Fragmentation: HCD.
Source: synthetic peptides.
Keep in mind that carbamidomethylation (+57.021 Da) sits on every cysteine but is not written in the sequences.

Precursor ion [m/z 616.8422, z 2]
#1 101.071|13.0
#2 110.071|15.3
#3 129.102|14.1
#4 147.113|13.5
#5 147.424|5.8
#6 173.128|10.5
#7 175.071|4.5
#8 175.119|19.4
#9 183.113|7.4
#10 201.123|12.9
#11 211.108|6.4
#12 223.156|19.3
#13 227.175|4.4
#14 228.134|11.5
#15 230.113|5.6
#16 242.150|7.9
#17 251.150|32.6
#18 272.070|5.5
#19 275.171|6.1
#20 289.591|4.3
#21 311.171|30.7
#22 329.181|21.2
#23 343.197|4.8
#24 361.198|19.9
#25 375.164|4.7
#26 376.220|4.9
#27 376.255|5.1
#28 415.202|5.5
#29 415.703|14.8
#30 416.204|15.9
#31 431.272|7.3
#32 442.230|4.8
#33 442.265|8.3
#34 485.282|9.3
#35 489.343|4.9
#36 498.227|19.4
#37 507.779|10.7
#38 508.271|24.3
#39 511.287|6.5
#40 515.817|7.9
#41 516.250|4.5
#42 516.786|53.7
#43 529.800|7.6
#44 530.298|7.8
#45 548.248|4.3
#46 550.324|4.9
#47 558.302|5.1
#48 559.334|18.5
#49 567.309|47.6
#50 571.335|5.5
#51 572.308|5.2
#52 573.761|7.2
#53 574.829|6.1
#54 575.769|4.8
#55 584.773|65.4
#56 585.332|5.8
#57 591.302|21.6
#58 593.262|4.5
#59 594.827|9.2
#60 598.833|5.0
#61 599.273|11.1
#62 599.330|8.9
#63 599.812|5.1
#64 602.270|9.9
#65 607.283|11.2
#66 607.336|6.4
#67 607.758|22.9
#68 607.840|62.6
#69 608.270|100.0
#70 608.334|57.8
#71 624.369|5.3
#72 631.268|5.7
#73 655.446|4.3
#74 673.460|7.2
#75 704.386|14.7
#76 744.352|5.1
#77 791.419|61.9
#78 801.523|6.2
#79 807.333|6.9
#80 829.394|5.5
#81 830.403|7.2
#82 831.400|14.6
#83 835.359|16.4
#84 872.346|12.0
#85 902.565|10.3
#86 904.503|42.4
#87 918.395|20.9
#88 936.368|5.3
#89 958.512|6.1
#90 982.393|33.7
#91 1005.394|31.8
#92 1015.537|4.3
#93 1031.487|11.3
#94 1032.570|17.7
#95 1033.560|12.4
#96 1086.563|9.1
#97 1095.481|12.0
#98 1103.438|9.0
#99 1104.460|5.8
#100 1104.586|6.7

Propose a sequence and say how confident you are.
VTQLSLCRQK (confidence 0.99)

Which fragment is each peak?
y1 147.113
y2 275.171
y3 431.272
y4 591.302
y5 704.386
y6 791.419
y7 904.503
y8 1032.570
y8++ 516.786
y9++ 567.309
b2 201.123
b3 329.181
b4 442.265
b8 958.512
b9 1086.563
y1-H2O 129.102
y8-NH3 1015.537
y8-H2O++ 507.779
y8-NH3++ 508.271
y9-H2O++ 558.302
b2-H2O 183.113
b3-H2O 311.171
b5-H2O 511.287
b6-H2O 624.369
a2 173.128
parent-H2O++ 607.840
parent-NH3++ 608.334
int TQL 343.197
imm Q 101.071

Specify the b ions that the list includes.
b2, b3, b4, b8 and b9.

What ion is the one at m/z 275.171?
Assignment for m/z 275.171: y2, i.e. the last 2 residues (QK), charge 1+.